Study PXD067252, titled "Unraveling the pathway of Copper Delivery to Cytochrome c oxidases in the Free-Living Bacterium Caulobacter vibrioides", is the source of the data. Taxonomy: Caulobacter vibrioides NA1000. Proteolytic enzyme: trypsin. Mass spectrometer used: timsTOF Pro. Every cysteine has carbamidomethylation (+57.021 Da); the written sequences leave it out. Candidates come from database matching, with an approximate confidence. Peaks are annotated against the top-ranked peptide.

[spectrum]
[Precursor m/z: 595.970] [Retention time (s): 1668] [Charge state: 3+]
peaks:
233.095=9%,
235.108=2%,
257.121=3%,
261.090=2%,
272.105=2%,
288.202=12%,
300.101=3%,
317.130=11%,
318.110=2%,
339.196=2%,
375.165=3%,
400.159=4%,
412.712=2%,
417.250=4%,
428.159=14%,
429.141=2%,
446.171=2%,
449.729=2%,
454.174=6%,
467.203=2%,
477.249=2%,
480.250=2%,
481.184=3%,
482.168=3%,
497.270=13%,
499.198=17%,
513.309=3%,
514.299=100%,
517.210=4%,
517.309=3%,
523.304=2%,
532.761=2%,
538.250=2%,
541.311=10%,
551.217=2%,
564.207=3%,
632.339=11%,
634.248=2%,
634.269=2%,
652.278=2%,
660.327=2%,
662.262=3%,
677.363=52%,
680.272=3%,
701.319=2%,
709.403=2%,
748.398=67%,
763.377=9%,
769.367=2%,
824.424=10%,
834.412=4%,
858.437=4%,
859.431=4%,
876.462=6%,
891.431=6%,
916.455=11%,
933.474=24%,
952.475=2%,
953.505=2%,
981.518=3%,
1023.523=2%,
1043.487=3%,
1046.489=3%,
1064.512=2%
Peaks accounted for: 632.339 -> y5; 541.311 -> b5; 824.424 -> b8; 763.377 -> y6; 891.431 -> y8; 834.412 -> y7; 517.309 -> y4; 952.475 -> b10; 412.712 -> b8++; 1023.523 -> b11; 523.304 -> b5-H2O; 709.403 -> b7
Possible sequences:
- RPSVTPADAGAMDTLQR: 0.90
PTMs: none
Calculated mass: 1784.8839 Da
Matched intensity: 13%
Backbone bonds with an ion: 8 of 16
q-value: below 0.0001
Protein: Succinyl-diaminopimelate desuccinylase (dapE, B8GYE7)
Organism: Caulobacter vibrioides
Observed mass: 1784.888 Da
Order not fixed by the main ion series: R1-T5, P6-A7, T14-R17